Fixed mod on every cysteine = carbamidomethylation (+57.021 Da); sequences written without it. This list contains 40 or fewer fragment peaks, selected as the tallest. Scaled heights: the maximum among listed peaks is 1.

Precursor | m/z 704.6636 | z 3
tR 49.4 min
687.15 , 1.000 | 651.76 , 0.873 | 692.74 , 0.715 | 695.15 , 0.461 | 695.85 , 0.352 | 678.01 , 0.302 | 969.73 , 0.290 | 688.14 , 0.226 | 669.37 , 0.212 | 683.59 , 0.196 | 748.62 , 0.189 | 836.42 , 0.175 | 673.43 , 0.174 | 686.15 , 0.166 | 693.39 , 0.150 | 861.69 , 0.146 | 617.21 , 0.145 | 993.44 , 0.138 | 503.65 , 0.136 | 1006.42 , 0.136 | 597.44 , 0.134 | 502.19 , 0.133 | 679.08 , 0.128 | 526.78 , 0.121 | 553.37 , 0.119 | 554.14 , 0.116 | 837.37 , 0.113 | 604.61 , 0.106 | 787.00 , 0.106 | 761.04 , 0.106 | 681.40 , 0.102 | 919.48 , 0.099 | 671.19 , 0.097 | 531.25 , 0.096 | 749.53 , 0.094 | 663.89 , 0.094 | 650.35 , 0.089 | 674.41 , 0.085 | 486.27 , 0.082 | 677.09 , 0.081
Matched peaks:
y4: 502.19
y9(2+): 503.65
b11(2+): 597.44
y5: 617.21
b13-H2O(2+): 695.85
b14(2+): 748.62
y13(2+): 761.04
y8: 919.48
b18(2+): 969.73
b9: 993.44
y9: 1006.42
Call: AAANTYCQLLSSQSDNNVR (0.90)
PTMs: only the fixed ones
Calculated monoisotopic mass: 2110.9702 Da
Precursor mass error: -0.6 ppm
Neutral mass: 2110.969 Da

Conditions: Digested with trypsin. Note that fragmentation was by CID. Fragment m/z values are accurate only to about 0.5.